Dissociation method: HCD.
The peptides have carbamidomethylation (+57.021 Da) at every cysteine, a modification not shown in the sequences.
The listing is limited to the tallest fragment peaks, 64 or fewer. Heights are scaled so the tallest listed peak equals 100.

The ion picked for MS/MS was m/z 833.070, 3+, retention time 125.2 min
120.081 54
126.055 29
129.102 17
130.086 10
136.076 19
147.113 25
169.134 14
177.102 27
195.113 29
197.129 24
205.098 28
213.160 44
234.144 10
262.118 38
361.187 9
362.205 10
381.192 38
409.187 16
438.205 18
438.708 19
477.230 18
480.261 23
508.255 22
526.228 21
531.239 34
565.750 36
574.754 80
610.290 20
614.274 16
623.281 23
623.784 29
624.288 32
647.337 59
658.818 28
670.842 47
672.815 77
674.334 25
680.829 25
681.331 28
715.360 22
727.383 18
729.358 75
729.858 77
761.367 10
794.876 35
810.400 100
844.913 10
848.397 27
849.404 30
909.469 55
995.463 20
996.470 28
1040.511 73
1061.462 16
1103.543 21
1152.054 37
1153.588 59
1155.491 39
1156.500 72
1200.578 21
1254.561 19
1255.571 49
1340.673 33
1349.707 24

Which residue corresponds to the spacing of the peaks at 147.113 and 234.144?
With a residue mass of 87.032, serine (S) matches the gap of 87.031.

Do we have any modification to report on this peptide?
No.

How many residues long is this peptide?
Peptide length = 23 residues.

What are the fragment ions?
- 129.102: y(1)-H2O
- 130.086: y(1)-NH3
- 136.076: imm(Y)
- 147.113: y(1)
- 169.134: int(PV-CO)
- 177.102: b(2)-H2O
- 195.113: b(2)
- 197.129: int(PV)
- 213.160: int(VL)
- 234.144: y(2)
- 362.205: y(3)
- 438.205: b(8)^2+
- 438.708: b(8)^2+ iso1
- 477.230: y(4)
- 531.239: b(10)^2+
- 565.750: b(11)-H2O^2+
- 574.754: b(11)^2+
- 614.274: b(12)-H2O^2+
- 623.281: b(12)^2+
- 623.784: b(12)^2+ iso1
- 624.288: b(12)^2+ iso2
- 647.337: y(6)
- 672.815: b(13)^2+
- 729.358: b(14)^2+
- 729.858: b(14)^2+ iso1
- 794.876: b(15)^2+
- 810.400: y(7)
- 909.469: y(8)
- 1040.511: y(9)
- 1061.462: b(10)
- 1152.054: y(21)^2+
- 1153.588: y(10)
- 1200.578: y(22)^2+
- 1349.707: y(12)

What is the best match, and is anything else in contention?
1. PPPEYGPHADSPVLMVYGLDQSK (highly likely)

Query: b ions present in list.
b2, b8, b10, b11, b12, b13, b14 and b15.